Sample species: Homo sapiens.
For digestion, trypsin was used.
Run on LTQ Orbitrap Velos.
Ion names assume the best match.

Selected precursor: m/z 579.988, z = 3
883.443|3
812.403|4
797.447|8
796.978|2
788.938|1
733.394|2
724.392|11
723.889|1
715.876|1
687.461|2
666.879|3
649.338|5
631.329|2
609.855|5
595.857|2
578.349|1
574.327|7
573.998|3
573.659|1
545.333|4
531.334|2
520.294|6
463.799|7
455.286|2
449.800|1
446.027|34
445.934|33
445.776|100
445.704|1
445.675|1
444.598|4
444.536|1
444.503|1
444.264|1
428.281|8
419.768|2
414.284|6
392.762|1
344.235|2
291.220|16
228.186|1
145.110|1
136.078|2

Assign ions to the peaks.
{"y1": 291.220, "y3": 520.294, "y4": 649.338, "y5": 812.403, "y6": 883.443, "b3": 687.461, "b3^2": 344.235, "b4^2": 392.762, "b5^2": 428.281, "b6^2": 463.799, "b7^2": 545.333, "b8^2": 609.855, "b9^2": 666.879, "b10^2": 724.392, "y4-H2O": 631.329, "b5-NH3^2": 419.768, "b6-NH3^2": 455.286, "b10-NH3^2": 715.876, "prec-H2O^3": 573.998, "prec-NH3^3": 574.327, "imm(Y)": 136.078, "tag ion": 145.110}

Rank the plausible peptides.
(itraq4)-RK(itraq4)NPAAYENDK(itraq4)
Assignment confidence: 99%

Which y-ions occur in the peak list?
y1, y3, y4, y5 and y6.

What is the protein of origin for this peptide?
Cytochrome b-c1 complex subunit 8 (UQCRQ, O14949), residues 72 to 82.